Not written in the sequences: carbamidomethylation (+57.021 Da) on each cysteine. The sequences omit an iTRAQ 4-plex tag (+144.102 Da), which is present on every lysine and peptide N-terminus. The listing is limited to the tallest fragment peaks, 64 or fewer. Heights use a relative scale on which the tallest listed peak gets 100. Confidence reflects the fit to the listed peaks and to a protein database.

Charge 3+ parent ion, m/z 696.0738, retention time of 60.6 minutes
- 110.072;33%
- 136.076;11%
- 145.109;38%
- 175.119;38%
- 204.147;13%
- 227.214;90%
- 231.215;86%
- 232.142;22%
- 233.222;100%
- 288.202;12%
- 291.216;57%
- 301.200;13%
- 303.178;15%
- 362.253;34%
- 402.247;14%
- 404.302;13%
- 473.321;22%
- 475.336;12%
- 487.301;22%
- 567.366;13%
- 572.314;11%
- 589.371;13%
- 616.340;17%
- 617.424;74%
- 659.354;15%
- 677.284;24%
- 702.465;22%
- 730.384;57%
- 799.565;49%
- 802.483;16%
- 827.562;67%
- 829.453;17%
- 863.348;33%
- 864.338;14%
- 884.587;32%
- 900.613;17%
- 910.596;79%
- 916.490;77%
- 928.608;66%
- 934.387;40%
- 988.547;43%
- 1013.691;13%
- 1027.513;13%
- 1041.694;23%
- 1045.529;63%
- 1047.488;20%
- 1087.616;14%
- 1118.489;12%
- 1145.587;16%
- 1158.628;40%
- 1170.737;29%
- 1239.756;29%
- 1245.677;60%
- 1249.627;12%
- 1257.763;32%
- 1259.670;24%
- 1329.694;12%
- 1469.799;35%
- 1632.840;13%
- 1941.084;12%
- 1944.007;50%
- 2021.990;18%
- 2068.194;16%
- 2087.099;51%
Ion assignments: y1 at 175.12, y4 at 487.30, y5 at 616.34, y6 at 730.38, y7 at 829.45, y8 at 916.49, y9 at 1045.53, y11 at 1259.67, y13 at 1469.80, b1 at 232.14, b3 at 617.42, b5 at 827.56, b6 at 928.61, b7 at 1041.69, b8 at 1170.74, b9 at 1257.76, y9-H2O at 1027.51, b6-H2O at 910.60, b9-H2O at 1239.76, a1 at 204.15, a5 at 799.57, a6 at 900.61, intact tag at 145.11
Sequence: SLKPLTIESVNENVVR
Chance of being right: 99%
Mods: only the fixed ones; Elemental formula: C86[13C]6H160N24[15N]2O28; Monoisotopic mass: 2085.2037 Da; Share of listed intensity explained: 44%; Cleavages seen: 11 of 15; Measured neutral mass: 2085.200 Da

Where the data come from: The biological source of the sample is Neisseria gonorrhoeae. Cells grown 20 h on GC agar, lysed in urea/SDS with sonication, reduced, alkylated, acetone-precipitated, trypsin-digested, iTRAQ 4plex labelled and pooled; high-pH RP fractionation into 12 fractions; nano-LC C18 on Q Exactive. Recorded for this sample: material: cells; medium: GC agar; time: 20 h growth; extract: whole-cell lysate, tryptic peptides; itraq channels: reference strain ATCC 49226 (114) and three cephalosporin-resistant clinical isolates (115, 116, 117). Cleaved with trypsin. Recorded on Q Exactive.